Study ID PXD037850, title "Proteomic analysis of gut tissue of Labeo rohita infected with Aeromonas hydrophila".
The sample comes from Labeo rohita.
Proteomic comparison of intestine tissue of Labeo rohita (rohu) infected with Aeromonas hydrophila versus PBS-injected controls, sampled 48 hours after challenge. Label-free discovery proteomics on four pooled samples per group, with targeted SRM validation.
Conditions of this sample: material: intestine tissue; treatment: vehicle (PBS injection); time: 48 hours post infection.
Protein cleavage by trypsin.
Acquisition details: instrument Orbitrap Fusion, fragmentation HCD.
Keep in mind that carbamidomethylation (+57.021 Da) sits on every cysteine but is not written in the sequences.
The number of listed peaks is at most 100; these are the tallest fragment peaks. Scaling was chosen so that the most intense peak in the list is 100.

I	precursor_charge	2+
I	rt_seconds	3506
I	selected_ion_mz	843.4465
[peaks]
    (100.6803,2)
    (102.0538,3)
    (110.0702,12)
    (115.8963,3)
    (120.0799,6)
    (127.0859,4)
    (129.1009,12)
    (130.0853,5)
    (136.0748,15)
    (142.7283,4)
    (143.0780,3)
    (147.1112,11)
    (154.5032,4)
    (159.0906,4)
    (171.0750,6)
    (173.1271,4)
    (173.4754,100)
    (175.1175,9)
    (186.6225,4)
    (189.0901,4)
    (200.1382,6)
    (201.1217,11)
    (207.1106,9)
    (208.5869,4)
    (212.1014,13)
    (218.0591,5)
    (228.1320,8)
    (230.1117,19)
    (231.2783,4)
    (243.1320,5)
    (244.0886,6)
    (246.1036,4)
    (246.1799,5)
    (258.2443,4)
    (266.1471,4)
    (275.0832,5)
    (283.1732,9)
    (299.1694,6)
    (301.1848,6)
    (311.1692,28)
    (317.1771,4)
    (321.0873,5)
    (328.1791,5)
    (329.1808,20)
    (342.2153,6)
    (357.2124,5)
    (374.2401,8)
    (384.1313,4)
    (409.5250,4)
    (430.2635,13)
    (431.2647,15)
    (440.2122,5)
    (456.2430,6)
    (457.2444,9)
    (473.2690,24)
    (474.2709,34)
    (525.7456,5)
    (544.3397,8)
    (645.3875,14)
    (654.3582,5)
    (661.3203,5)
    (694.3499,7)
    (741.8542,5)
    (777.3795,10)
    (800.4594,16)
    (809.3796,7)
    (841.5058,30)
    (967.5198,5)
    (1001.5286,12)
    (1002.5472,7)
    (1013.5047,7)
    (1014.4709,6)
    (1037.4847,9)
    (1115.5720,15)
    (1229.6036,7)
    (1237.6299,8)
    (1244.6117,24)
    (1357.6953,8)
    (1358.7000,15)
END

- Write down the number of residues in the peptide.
  It has 16 residues.

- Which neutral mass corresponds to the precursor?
  Mass (neutral) 1684.878 Da, computed as (m/z − 1.00728) × 2.

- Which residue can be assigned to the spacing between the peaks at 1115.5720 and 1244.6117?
  Delta = 129.0397; match: glutamate (E) (residue mass 129.0426).

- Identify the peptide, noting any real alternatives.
  GATVIENCPVTGIQVK
Certainty: secure

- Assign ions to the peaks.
  immonium E (102.05); y1-18 (129.10); y1-17 (130.09); y1 (147.11); b3-18 (212.10); b3 (230.11); y2 (246.18); internal GIQ (299.17); a4 (301.18); b4-18 (311.17); b4 (329.18); y3-17 (357.21); y3 (374.24); internal VIEN (456.24); y5 (544.34); y6 (645.39); y8 (841.51); y9 (1001.53); y10 (1115.57); y11 (1244.61); y12 (1357.70)

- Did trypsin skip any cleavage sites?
  No.